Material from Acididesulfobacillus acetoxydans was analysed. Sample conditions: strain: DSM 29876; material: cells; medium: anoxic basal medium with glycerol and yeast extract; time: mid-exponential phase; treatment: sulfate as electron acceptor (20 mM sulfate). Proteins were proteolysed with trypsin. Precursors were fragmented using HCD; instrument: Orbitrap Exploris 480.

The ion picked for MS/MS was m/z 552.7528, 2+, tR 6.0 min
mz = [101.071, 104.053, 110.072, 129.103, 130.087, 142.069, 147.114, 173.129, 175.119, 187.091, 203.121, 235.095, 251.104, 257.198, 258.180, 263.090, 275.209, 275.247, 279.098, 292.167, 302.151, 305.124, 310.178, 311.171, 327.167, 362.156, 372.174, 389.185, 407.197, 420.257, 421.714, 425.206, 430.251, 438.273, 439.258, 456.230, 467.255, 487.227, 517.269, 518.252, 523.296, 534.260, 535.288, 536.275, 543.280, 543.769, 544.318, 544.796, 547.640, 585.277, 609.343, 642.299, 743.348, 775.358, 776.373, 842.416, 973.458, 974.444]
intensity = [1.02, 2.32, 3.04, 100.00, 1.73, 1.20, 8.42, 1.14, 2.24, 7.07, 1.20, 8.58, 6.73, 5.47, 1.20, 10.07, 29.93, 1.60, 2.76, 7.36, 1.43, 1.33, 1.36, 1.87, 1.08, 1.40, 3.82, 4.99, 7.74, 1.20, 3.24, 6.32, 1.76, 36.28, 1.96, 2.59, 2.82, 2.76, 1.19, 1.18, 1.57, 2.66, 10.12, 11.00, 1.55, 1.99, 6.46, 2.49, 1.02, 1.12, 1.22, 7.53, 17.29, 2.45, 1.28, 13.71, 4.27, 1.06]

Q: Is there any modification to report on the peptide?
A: No.

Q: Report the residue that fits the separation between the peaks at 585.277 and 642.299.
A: Difference 57.022, in line with glycine (G) (residue mass 57.021).

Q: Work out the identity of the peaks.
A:
ion	m/z
immonium M	104.05
immonium H	110.07
y1	175.12
a2	235.10
b2	263.09
y3-17	302.15
b3	362.16
y7(2+)	372.17
internal MVTG	389.19
y8(2+)	421.71
y4	456.23
y9(2+)	487.23
y5	585.28
y6	642.30
y7	743.35
y8	842.42
y9	973.46

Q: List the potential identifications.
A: MMVTGEHSGR
Confidence: secure

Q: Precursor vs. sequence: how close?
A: Theoretical m/z = 552.7499, thus error = +5.3 ppm.

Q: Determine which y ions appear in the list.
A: y1, y4, y5, y6, y7, y8 and y9.

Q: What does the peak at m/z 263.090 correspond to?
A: m/z: 263.090 | Ion: b2 | Description: the first 2 residues (MM), charge 1+